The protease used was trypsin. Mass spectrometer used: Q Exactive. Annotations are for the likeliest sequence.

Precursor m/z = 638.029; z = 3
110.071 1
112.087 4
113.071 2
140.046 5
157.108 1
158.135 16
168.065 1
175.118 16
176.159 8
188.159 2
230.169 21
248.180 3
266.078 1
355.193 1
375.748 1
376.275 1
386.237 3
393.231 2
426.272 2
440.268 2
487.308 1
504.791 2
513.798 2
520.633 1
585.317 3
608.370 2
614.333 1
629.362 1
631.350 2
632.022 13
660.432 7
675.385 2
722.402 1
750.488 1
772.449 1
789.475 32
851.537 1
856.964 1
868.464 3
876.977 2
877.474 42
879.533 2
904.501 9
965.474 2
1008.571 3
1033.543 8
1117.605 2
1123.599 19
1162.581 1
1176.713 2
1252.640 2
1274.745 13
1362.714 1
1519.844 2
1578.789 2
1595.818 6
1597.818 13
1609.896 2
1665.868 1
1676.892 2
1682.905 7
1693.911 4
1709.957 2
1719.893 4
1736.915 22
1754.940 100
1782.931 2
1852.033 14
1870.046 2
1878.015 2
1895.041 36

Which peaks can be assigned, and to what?
175.118  y1
660.432  y3
789.475  y4
904.501  y5
1033.543  y6
1162.581  y7
1519.844  y8
393.231  b1
750.488  b2
375.748  b2 2+
879.533  b3
440.268  b3 2+
1008.571  b4
504.791  b4 2+
1123.599  b5
1252.640  b6
1609.896  b7
157.108  y1-H2O
772.449  y4-NH3
386.237  y4-H2O 2+
851.537  a3
632.022  parent-H2O 3+
112.087  imm(R-NH3)
230.169  cleaved tag

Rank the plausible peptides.
[TMT6plex]-YK[TMT6plex]EEDEK[TMT6plex]QR
Confidence: 0.99
Close rivals: none

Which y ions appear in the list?
y1, y3, y4, y5, y6, y7 and y8.

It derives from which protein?
Uncharacterized protein (NEMVEDRAFT_v1g189485, A7SG65), residues 527 to 535.

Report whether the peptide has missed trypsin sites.
n = 2; after K2 and K7.

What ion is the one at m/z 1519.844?
The peak at m/z 1519.844 is y8: the last 8 residues (KEEDEKQR), charge 1+.